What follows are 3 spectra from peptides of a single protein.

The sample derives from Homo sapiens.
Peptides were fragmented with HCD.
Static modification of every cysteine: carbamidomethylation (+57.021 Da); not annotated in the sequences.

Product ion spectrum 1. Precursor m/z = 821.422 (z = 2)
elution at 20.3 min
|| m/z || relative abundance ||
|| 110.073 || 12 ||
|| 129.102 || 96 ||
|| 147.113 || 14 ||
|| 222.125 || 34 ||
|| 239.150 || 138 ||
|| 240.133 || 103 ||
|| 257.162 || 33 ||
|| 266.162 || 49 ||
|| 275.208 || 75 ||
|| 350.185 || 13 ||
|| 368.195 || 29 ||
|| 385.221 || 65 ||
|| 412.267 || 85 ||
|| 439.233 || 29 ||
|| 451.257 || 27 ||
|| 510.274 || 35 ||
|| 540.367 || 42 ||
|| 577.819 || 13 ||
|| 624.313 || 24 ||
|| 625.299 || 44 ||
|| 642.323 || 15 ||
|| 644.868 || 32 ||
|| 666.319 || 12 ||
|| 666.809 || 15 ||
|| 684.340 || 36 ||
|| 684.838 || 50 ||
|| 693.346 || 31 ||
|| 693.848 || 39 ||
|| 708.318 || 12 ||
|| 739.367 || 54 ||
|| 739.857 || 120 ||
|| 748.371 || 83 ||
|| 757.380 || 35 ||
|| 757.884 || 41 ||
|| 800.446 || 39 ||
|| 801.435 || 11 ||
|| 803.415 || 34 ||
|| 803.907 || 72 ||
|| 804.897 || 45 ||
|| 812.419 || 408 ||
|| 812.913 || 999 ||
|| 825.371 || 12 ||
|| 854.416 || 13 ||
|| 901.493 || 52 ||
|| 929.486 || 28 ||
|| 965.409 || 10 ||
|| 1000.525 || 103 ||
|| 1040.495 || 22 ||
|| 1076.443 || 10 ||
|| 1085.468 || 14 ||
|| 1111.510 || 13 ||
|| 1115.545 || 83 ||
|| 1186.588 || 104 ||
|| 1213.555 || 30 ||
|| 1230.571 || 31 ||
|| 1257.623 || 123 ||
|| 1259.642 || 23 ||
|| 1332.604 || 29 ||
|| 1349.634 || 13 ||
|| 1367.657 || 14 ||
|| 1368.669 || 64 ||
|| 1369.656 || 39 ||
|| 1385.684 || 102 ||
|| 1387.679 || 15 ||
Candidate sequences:
#1 QKQAADAEMEKHKK (99%)
Labelled peaks: precursor-17^2 (812.91) | precursor-18^2 (812.42) | b2-18 (239.15) | y11 (1257.62) | b13-17^2 (739.86) | y10 (1186.59) | b2-17 (240.13) | y8 (1000.53) | y12 (1385.68) | y1-18 (129.10) | y3 (412.27) | y9 (1115.55) | b13^2 (748.37) | y2 (275.21) | b3 (385.22) | y12-17 (1368.67) | b13-18^2 (739.37) | y12-17^2 (684.84) | int KH (266.16) | b6-17 (625.30) | y4 (540.37) | y12^2 iso1 (693.85) | y6 (800.45) | y12-18^2 (684.34) | b5-17 (510.27) | b2 (257.16) | y12^2 (693.35) | b11 (1230.57) | b11-17 (1213.56) | b4-17 (439.23) | b3-17 (368.20) | y7 (929.49) | b6-18 (624.31) | b6 (642.32) | b12 (1367.66) | y1 (147.11) | b10-17 (1085.47) | b12-18 (1349.63) | b8-17 (825.37) | imm H (110.07)

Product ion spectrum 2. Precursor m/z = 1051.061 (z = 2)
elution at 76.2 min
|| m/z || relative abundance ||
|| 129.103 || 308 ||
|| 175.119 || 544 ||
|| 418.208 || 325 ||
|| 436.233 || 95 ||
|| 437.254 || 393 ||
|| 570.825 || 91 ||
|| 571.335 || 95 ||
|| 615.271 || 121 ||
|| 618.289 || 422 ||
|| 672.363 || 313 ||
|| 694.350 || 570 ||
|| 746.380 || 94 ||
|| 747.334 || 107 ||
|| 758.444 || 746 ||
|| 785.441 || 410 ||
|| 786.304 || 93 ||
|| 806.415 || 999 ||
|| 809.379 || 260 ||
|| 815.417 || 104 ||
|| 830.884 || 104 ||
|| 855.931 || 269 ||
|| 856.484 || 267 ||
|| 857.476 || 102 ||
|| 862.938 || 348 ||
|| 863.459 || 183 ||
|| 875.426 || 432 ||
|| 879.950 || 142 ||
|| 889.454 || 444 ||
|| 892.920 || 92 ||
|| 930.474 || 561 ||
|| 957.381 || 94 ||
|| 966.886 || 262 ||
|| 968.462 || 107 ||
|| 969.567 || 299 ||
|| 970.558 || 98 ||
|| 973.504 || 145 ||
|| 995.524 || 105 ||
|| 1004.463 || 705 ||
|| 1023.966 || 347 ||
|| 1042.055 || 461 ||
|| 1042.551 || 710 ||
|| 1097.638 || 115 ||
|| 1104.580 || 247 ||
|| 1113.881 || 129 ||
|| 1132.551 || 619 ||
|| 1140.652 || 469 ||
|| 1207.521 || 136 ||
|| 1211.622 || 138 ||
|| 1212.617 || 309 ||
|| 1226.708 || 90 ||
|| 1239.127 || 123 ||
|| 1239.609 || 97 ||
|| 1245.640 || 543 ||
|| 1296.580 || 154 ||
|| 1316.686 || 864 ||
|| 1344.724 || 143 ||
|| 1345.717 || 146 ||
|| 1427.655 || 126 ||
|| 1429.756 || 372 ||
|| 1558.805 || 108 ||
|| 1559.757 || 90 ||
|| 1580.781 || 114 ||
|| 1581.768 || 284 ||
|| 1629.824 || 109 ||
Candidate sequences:
#1 LKTEAEIALKEKEAENER (99%)
Labelled peaks: y14-18^2 (806.42) | y11 (1316.69) | precursor-17^2 (1042.55) | y8 (1004.46) | y9 (1132.55) | y16^2 (930.47) | y1 (175.12) | y10 (1245.64) | precursor-18^2 (1042.06) | y7 (875.43) | y5 (618.29) | b7 (785.44) | y12 (1429.76) | y3 (418.21) | b6 (672.36) | b9 (969.57) | b8 (856.48) | y15^2 (879.95) | b10 (1097.64) | y14 (1629.82) | y13 (1558.81) | y6 (747.33) | y14^2 (815.42) | b11 (1226.71)

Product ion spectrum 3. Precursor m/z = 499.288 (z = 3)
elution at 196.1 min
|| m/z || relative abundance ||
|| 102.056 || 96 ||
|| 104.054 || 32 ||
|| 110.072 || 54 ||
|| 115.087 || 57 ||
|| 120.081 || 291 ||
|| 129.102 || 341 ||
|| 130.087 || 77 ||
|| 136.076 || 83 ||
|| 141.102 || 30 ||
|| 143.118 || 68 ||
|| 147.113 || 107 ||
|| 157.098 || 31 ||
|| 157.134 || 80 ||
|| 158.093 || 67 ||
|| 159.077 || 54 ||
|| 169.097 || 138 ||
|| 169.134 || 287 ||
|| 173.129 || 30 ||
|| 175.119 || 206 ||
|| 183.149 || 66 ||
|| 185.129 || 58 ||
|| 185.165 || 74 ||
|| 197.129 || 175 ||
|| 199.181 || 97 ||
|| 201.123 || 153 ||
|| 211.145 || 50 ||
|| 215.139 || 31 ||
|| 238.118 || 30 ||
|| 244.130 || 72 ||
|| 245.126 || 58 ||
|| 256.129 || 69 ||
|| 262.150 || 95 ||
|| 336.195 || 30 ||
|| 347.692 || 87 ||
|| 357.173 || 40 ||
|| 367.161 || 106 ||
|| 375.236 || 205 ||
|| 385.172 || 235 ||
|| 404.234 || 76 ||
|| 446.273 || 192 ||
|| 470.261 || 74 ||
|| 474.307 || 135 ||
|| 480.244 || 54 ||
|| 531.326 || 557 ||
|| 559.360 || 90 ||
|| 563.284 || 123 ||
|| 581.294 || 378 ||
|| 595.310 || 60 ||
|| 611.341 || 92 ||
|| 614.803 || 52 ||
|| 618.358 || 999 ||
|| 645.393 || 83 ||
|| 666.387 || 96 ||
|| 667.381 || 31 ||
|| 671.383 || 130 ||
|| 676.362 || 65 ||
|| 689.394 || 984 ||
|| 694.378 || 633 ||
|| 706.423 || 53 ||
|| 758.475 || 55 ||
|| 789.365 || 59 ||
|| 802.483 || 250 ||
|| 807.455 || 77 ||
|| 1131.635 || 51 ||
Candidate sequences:
#1 PVPASELLASGVLSR (99%)
Labelled peaks: y6 (618.36) | y7 (689.39) | b7 (694.38) | y5 (531.33) | b6 (581.29) | int GV-28 (129.10) | a2 (169.13) | y8 (802.48) | int PASE (385.17) | y1 (175.12) | y3 (375.24) | b2 (197.13) | int LS (201.12) | int PA (169.10) | y4 (474.31) | y7-18 (671.38) | b6-18 (563.28) | a7 (666.39) | imm E (102.06) | y2 (262.15) | int PASELL (611.34) | int LA-28 (157.13) | b8 (807.46) | int SGV (244.13) | int PAS (256.13) | y1-17 (158.09) | b7-18 (676.36) | int LA (185.13) | y2-17 (245.13) | int AS (159.08) | y11 (1131.64) | int GV (157.10) | int PA-28 (141.10) | int LS-28 (173.13) | y7-18^2 (336.20) | int PAS-18 (238.12)

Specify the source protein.
Plectin (PLEC, Q15149).